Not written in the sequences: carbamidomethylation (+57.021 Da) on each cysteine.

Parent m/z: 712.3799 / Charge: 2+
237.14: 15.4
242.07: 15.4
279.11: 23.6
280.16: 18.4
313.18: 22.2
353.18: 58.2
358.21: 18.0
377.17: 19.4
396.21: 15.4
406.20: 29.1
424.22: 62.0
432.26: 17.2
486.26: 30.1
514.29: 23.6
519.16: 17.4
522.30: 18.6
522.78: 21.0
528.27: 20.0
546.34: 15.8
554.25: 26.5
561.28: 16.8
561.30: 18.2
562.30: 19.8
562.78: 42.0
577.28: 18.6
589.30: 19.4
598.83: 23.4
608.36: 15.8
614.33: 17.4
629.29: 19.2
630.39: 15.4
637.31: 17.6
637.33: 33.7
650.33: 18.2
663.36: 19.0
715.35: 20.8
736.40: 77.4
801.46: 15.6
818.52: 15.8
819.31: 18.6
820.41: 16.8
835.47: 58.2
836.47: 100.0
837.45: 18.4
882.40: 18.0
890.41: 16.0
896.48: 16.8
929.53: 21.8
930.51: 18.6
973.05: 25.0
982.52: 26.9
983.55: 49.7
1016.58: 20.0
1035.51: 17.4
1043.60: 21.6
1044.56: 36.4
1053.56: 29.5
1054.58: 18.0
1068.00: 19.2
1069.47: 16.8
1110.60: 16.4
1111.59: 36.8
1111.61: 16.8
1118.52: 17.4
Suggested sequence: EALGAFVVFDISR
Reliability: very strong
Could also be: none in contention
Formula: C66H102N16O19
Error: -3.8 ppm
Explained intensity: 27%
Cleavages seen: 6 of 12
Species: Mus musculus
Labelled peaks:
- b4-H2O+, 353.18
- y3-NH3+, 358.21
- b5-H2O+, 424.22
- a6+, 561.30
- b6+, 589.30
- y5+, 637.33
- y6+, 736.40
- y7+, 835.47
- y8+, 982.52
- y9+, 1053.56
- y10+, 1110.60
- y10+ isotope, 1111.61

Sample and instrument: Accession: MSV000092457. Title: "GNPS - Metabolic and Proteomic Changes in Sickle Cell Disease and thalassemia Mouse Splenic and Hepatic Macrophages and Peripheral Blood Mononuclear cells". This one is from Mus musculus. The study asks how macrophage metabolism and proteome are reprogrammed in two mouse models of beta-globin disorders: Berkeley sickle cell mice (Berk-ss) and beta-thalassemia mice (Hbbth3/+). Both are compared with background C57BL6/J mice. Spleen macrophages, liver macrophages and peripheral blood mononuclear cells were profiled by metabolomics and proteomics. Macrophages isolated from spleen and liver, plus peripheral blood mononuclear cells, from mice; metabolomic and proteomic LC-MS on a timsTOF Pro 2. Sample conditions: material: spleen macrophages; health: beta-thalassemia; genotype: Hbbth3/+ (heterozygous beta1/beta2 globin deletion). The enzyme used for digestion was trypsin. For these measurements the instrument was timsTOF Pro 2.